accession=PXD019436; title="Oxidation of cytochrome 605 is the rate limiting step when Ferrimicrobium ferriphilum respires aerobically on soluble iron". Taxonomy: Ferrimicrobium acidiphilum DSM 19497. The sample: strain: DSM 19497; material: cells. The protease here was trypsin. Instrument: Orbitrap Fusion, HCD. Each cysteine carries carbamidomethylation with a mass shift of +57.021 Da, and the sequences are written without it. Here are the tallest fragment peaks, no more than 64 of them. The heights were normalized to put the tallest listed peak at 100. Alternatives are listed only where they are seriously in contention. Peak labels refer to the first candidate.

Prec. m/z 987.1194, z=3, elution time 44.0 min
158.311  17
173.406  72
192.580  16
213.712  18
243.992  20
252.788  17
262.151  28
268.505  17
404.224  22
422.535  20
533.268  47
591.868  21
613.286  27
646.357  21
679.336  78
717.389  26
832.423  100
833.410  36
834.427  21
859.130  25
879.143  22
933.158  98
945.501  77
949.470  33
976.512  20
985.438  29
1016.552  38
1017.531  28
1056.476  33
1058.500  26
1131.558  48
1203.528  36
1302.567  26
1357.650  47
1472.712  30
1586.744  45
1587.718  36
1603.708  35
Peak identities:
| m/z | ion |
|---|---|
| 262.15 | y2 |
| 404.22 | y4 |
| 533.27 | y5 |
| 646.36 | y6 |
| 717.39 | y7 |
| 832.42 | y8 |
| 945.50 | y9 |
| 1016.55 | y10 |
| 1131.56 | y11 |
| 1357.65 | y13 |
| 679.34 | y13^2+ |
| 1586.74 | y16 |
| 613.29 | b6 |
| 985.44 | b10 |
| 1056.48 | b11 |
| 1203.53 | b12 |
| 1302.57 | b13 |
Best match: VEDPATGDSIAM[+15.9949]VADGGPEDAIDALEAASR
Reliability: 99%
Next best: none
PTMs: oxidation on M12; Calculated monoisotopic mass: 2958.3400 Da; Precursor error: -1.2 ppm; Intensity explained: 54%; From protein: Succinate-semialdehyde dehydrogenase [NADP(+)] GabD (gabD2, A0A0D8FTL2); Position in protein: 35-64; Taxon: Ferrimicrobium acidiphilum; Observed mass: 2958.336 Da; Residues the ladder does not order: V1-T6, G7-I10, D15-G17, P18-E19, S29-R30